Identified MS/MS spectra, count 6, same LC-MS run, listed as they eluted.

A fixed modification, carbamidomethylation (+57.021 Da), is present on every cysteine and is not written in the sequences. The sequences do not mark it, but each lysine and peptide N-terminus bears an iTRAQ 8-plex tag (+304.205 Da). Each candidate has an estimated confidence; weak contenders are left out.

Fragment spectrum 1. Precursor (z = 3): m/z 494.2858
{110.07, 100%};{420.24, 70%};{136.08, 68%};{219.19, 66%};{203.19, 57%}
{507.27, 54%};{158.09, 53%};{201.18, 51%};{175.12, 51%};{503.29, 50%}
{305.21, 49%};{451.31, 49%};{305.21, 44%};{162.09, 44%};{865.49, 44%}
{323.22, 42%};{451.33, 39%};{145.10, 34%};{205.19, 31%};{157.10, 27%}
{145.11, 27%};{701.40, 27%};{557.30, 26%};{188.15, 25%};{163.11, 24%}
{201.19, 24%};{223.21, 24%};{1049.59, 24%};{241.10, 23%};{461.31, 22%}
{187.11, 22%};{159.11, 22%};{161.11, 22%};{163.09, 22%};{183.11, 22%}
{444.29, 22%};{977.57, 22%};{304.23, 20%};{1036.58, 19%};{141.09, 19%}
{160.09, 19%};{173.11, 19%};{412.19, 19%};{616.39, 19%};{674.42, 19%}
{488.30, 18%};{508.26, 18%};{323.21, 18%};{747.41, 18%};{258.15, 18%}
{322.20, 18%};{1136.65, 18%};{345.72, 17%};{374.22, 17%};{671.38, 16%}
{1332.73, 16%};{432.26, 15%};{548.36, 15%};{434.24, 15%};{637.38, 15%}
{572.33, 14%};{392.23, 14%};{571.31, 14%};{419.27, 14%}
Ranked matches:
- RQEFLASVAR: 90%
Protein's organism: Felis catus
Neutral mass: 1479.836 Da
Order not fixed by the main ion series: Q2-F4, V8-A9
Fragment annotation: 175.12: y1, 503.29: y5, 305.21: cleaved tag, 865.49: b4, 701.40: b3-NH3, 1049.59: b6, 461.31: b1, 616.39: y6, 488.30: precursor-H2O^3+, 1136.65: b7, 432.26: y4

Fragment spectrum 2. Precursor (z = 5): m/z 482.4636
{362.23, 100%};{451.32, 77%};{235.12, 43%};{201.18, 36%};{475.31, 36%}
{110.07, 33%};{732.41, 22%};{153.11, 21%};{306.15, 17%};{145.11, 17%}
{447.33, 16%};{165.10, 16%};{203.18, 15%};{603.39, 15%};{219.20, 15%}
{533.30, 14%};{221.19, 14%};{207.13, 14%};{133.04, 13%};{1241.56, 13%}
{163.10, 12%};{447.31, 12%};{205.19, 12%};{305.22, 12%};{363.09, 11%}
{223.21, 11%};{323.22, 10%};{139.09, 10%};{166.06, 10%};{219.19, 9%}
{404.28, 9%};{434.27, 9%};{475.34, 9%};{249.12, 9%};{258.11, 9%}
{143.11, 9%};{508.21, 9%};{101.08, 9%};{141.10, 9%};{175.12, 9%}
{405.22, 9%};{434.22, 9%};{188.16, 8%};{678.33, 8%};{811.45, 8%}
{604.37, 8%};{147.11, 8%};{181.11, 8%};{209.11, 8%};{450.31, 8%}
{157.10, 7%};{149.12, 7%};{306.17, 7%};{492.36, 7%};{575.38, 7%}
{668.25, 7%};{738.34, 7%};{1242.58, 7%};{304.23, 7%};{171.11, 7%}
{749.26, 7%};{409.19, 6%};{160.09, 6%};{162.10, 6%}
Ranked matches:
- GLQEFCSDPHAVAGALK: 90%
Protein's organism: Felis catus
Neutral mass: 2407.282 Da
Order not fixed by the main ion series: Q3-E4, F5-D8, P9-H10, A11-L16
Fragment annotation: 362.23: b1, 451.32: y1, 475.31: b2, 110.07: immonium H, 732.41: b4, 306.15: internal PHA, 133.04: immonium C(cam), 1241.56: b8, 363.09: internal CSD, 405.22: internal PHAV, 575.38: a3, 738.34: b10^2+

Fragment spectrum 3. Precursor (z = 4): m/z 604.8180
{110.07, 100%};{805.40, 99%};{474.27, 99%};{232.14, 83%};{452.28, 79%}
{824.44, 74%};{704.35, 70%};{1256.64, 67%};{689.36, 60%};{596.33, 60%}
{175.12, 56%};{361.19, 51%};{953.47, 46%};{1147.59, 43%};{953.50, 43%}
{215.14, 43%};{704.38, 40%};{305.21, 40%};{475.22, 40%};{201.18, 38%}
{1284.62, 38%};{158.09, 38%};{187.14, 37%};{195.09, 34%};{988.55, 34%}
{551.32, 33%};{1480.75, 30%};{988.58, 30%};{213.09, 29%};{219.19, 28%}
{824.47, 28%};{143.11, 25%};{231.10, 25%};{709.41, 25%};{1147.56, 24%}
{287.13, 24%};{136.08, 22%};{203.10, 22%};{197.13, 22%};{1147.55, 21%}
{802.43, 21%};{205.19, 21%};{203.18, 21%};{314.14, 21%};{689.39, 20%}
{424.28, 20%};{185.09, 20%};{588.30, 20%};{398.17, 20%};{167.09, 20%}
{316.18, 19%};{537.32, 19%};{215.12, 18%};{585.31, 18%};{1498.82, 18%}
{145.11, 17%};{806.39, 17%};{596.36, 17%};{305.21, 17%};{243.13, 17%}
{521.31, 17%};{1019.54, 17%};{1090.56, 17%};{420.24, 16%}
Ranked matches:
- FSGIDEHGHLTITTELEGR: 99%
Protein's organism: Felis catus
Neutral mass: 2415.243 Da
Order not fixed by the main ion series: S2-G3, T11-I12, T14-E15
Fragment annotation: 110.07: immonium H, 805.40: y7, 474.27: y4, 232.14: y2, 452.28: b1, 824.44: b5, 704.35: y6, 1256.64: a9, 596.33: b3, 175.12: y1, 361.19: y3, 953.50: b6, 215.14: internal LT, 305.21: cleaved tag, 1284.62: b9, 158.09: y1-NH3, 187.14: internal LT-CO, 195.09: internal HG, 1480.75: b11-H2O, 213.09: internal TE-H2O, 231.10: internal TE, 709.41: b4, 1147.56: b8, 203.10: internal TT, 197.13: internal LT-H2O, 424.28: a1, 185.09: internal TT-H2O, 167.09: internal HG-CO, 215.12: y2-NH3, 585.31: y5-H2O, 521.31: b2-H2O, 1019.54: y9, 1090.56: b7

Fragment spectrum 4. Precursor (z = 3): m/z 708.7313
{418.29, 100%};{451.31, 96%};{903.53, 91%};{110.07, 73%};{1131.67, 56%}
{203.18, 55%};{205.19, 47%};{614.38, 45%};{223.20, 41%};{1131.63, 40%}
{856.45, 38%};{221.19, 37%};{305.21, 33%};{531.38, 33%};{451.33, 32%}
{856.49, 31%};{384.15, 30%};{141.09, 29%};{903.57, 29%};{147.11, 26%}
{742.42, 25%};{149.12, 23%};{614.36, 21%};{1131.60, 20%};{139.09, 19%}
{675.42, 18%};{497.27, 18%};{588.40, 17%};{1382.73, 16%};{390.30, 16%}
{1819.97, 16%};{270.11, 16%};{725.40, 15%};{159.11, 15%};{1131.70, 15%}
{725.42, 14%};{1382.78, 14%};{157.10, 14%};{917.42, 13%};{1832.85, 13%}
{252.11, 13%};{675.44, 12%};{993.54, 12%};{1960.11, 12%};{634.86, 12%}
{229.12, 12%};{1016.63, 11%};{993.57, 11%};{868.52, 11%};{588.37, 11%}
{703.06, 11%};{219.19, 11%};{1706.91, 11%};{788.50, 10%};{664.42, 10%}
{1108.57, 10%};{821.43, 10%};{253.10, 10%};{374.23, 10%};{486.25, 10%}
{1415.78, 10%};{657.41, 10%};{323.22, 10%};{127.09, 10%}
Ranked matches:
- LLGSLDIDHNQYK: 99%
Protein's organism: Felis catus
Neutral mass: 2123.172 Da
Order not fixed by the main ion series: L5-D6
Fragment annotation: 418.29: b1, 451.31: y1, 903.53: b6, 110.07: immonium H, 1131.67: b8, 614.38: y2, 531.38: b2, 856.49: y4, 497.27: y5^2+, 588.40: b3, 390.30: a1, 725.40: y9^2+, 725.42: y3-NH3, 1382.78: b10, 252.11: internal HN, 675.44: b4, 993.54: y5, 634.86: b9^2+, 229.12: internal LD, 1016.63: b7, 703.06: precursor-NH3^3+, 1706.91: y12, 1108.57: y6, 657.41: b4-H2O

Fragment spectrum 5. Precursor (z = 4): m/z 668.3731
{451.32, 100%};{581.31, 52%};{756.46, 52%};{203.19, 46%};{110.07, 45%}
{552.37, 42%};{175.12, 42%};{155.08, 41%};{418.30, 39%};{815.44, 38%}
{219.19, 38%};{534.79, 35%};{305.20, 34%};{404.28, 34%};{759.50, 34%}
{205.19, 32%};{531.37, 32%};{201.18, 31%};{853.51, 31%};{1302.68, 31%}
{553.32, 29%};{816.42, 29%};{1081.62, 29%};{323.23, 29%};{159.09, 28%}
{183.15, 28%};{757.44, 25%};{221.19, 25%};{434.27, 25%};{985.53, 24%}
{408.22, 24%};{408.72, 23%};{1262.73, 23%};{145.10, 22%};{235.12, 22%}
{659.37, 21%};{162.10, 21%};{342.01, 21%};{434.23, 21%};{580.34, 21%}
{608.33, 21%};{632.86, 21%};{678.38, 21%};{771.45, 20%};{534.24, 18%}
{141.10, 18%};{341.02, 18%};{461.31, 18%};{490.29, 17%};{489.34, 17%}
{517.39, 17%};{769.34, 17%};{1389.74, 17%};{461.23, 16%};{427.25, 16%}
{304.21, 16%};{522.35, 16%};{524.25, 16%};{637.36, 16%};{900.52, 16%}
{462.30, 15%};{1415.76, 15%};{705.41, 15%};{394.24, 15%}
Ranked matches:
- LLVEHQGISFLLAEM[+15.9949]AM[+15.9949]K: 90%
Protein's organism: Felis catus
Neutral mass: 2669.463 Da
Order not fixed by the main ion series: V3-E4, H5-G7, I8-S9, F10-L11, L12-E14, M15-M17
Fragment annotation: 451.32: y1, 110.07: immonium H, 418.30: b1, 815.44: y12-NH3^2+, 759.50: b4, 531.37: b2, 816.42: y4, 1081.62: b7, 408.72: y4^2+, 580.34: y2-H2O, 632.86: b9-NH3^2+, 771.45: b11^2+, 1389.74: y9, 427.25: internal LLAE

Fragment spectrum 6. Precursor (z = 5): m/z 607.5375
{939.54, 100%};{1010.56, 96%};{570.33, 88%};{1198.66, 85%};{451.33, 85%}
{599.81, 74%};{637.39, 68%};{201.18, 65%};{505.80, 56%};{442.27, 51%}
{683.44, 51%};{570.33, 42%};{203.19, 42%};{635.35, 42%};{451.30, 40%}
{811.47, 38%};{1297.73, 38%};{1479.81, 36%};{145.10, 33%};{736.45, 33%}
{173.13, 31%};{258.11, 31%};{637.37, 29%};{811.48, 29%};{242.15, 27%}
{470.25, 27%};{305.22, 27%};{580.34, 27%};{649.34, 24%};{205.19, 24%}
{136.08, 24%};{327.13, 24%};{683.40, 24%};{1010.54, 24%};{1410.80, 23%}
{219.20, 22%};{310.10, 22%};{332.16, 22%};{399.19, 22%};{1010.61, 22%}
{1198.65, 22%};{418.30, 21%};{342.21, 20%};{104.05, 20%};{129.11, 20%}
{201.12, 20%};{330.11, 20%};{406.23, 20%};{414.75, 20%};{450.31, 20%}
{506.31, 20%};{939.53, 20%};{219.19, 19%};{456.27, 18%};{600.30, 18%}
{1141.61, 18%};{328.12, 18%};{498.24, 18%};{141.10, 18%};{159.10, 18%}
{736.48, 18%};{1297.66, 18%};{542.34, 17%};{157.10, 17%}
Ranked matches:
- HQIQQAMGVLSLQESMLVVGEK: 99%
Protein's organism: Felis catus
Neutral mass: 3032.651 Da
Order not fixed by the main ion series: V9-L10, S11-V18, G20-E21
Fragment annotation: 1010.56: b6, 570.33: b2, 451.33: y1, 637.39: y3, 442.27: b1, 811.47: b4, 1479.81: b11-H2O, 736.45: y4, 1410.80: b10, 1198.65: b8, 342.21: b3^2+, 104.05: immonium M, 939.53: b5, 1141.61: b7, 542.34: a2

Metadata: The sample is from Felis catus. Enzymatic digestion was performed using trypsin. Acquisition instrument: TripleTOF 5600.